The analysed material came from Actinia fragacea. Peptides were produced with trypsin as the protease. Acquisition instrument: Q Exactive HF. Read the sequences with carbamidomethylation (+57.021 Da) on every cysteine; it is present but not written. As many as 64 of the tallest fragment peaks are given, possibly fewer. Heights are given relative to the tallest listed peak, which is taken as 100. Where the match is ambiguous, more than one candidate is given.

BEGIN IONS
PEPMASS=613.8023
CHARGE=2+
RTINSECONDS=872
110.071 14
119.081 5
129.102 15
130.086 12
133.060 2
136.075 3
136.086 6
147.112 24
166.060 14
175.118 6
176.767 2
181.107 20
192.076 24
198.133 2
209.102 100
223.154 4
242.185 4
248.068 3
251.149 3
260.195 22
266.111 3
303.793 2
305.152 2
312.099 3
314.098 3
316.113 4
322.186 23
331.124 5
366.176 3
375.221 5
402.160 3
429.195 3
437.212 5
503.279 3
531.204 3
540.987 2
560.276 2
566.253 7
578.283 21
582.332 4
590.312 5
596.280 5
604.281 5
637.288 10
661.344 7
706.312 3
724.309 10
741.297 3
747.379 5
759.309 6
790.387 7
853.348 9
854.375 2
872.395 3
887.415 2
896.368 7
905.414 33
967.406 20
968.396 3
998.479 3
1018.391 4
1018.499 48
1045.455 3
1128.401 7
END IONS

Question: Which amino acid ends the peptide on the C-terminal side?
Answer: Lysine, written K.

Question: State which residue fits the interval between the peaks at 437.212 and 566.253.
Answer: A gap of 129.041 fits glutamate (E), residue mass 129.043.

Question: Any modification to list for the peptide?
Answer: No modification to report.

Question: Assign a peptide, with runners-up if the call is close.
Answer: AHLDEASQDIK
Posterior probability: 99%

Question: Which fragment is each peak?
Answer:
110.071	imm. H
129.102	y1-H2O
130.086	y1-NH3
147.112	y1
181.107	a2
209.102	b2
223.154	int HL-CO
242.185	y2-H2O
251.149	int HL
260.195	y2
316.113	int DEA
322.186	b3
331.124	int SQD
366.176	int HLD
375.221	y3
402.160	int ASQD
429.195	int LDEA
437.212	b4
503.279	y4
566.253	b5
578.283	y10(2+)
590.312	y5
637.288	b6
661.344	y6
706.312	b7-H2O
790.387	y7
905.414	y8
967.406	b9
1018.499	y9

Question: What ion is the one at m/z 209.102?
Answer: At m/z 209.102: b2, corresponding to the first 2 residues (AH), charge 1+.

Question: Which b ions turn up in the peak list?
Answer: b2, b3, b4, b5, b6 and b9.

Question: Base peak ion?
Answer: Peak m/z 209.102 -> b2: the first 2 residues (AH), charge 1+.